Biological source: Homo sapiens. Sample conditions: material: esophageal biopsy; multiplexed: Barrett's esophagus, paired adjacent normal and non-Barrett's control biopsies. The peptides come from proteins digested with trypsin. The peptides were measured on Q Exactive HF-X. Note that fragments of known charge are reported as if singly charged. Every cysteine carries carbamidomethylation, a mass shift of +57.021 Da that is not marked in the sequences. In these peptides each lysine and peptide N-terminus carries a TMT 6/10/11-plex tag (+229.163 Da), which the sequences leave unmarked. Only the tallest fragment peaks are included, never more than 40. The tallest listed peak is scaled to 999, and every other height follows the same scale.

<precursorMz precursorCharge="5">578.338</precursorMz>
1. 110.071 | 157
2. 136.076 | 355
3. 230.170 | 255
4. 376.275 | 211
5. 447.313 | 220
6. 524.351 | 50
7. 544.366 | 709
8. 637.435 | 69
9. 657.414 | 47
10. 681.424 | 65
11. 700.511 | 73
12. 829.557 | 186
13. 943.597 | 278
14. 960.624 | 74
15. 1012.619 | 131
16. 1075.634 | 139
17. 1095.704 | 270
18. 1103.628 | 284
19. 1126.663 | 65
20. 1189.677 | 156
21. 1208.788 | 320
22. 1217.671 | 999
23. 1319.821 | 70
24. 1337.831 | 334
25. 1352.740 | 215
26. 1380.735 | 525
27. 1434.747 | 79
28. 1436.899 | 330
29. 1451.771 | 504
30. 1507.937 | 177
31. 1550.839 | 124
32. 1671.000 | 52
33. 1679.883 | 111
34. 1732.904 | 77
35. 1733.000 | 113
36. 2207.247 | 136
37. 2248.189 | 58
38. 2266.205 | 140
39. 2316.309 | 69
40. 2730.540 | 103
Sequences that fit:
1. KLENCNYAVELGKHPAK [99%]
Mods: only the fixed ones
Chemical formula: C118[13C]16H219N29[15N]4O34S
Calculated monoisotopic mass: 2886.6561 Da
Intensity explained: 89%
Cleavages seen: 14 of 16
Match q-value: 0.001
Protein match: Plastin-3 (PLS3, P13797)
Position in protein: 459-475
Explained peaks: imm. H (110.071); imm. Y (136.076); cleaved tag (230.170); y1 (376.275); y2 (447.313); y3 (544.366); internal-ELGK (657.414); y4 (681.424); b2 (700.511); b3 (829.557); b4 (943.597); a5 (1075.634); y6 (1095.704); b5 (1103.628); a6 (1189.677); y7 (1208.788); b6 (1217.671); y8-H2O (1319.821); y8 (1337.831); a7 (1352.740); b7 (1380.735); b8-NH3 (1434.747); y9 (1436.899); b8 (1451.771); y10 (1507.937); b9 (1550.839); y11 (1671.000); b10 (1679.883); b13 (2207.247)